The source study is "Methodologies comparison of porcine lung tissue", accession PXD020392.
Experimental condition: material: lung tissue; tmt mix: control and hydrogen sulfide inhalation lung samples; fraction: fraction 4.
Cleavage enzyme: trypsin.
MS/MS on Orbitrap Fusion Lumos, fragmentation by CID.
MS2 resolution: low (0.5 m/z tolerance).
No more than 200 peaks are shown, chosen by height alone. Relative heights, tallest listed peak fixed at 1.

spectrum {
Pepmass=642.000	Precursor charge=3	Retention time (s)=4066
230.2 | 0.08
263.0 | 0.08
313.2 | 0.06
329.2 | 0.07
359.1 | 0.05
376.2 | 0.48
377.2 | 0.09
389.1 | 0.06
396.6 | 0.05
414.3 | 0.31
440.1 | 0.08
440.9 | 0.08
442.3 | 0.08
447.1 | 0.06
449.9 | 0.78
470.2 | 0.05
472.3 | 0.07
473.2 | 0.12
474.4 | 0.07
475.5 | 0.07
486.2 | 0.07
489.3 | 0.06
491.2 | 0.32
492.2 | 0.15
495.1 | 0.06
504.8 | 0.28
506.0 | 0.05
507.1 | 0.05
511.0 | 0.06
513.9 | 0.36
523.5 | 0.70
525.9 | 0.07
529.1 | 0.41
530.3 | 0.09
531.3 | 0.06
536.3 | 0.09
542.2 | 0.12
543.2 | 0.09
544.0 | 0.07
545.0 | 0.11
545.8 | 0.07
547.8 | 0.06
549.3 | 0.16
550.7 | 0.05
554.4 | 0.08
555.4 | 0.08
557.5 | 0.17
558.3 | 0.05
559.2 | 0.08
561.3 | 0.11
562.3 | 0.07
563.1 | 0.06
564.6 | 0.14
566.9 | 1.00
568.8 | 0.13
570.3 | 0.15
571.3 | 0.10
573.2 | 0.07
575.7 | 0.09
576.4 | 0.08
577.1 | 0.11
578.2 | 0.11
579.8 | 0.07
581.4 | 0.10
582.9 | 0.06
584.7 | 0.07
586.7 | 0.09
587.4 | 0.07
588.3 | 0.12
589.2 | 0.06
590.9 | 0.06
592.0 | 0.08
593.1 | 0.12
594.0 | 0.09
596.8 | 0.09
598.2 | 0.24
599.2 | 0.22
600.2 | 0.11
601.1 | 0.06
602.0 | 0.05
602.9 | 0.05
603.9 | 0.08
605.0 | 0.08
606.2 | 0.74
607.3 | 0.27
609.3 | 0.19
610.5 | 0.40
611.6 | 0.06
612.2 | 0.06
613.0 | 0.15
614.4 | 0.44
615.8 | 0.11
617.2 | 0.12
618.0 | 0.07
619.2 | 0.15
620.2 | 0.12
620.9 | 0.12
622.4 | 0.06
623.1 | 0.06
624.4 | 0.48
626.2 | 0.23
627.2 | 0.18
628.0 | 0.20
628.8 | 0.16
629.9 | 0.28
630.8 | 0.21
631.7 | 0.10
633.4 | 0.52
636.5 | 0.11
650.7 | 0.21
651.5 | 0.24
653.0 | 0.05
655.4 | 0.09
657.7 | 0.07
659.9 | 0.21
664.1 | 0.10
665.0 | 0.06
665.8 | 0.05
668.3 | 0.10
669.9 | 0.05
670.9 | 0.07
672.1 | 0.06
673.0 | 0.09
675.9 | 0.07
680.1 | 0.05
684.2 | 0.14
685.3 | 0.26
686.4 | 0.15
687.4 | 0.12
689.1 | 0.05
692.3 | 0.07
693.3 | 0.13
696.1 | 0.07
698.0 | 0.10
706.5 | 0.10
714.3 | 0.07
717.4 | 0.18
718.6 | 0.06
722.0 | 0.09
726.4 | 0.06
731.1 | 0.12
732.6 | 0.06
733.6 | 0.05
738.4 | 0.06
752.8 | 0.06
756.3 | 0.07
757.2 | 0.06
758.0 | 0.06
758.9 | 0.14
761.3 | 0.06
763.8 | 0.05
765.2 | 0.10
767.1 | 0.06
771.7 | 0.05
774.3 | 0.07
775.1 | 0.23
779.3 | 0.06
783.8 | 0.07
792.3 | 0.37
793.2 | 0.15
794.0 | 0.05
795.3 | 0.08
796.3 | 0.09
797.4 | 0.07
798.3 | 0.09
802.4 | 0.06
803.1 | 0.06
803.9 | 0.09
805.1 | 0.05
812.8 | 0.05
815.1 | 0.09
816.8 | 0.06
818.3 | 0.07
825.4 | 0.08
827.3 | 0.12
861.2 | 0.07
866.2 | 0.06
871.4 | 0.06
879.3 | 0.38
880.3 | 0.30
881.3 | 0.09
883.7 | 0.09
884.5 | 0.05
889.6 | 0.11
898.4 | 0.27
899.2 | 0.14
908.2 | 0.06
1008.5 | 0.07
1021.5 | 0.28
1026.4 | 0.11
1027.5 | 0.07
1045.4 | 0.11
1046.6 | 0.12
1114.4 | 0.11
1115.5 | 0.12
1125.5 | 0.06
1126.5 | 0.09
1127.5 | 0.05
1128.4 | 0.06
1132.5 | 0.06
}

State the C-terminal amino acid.
Lysine (K)

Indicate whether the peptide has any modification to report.
Yes. To report: a TMT 6/10/11-plex tag on the N-terminus and a TMT 6/10/11-plex tag on K14.

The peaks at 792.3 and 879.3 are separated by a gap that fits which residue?
The residue mass of serine (S) is 87.0, which matches the gap of 87.0.

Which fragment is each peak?
566.9 (b_10^2+), 449.9 (b_8^2+), 606.2 (y_3), 523.5 (b_9^2+), 376.2 (y_1), 879.3 (y_5), 792.3 (y_4), 513.9 (y_6^2+), 491.2 (y_2), 414.3 (b_7^2+), 607.3 (y_3 isotope), 898.4 (b_8), 659.9 (b_11^2+), 717.4 (b_12^2+), 549.3 (y_7^2+), 793.2 (y_4 isotope), 899.2 (b_8 isotope), 542.2 (b_4), 473.2 (y_2-18), 827.3 (b_7), 1026.4 (y_6), 1045.4 (b_9), 377.2 (y_1 isotope), 756.3 (b_6), 1132.5 (b_10)

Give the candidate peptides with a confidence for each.
* [+229.1629]-GPSAVDAAFSWDDK[+229.1629]	99%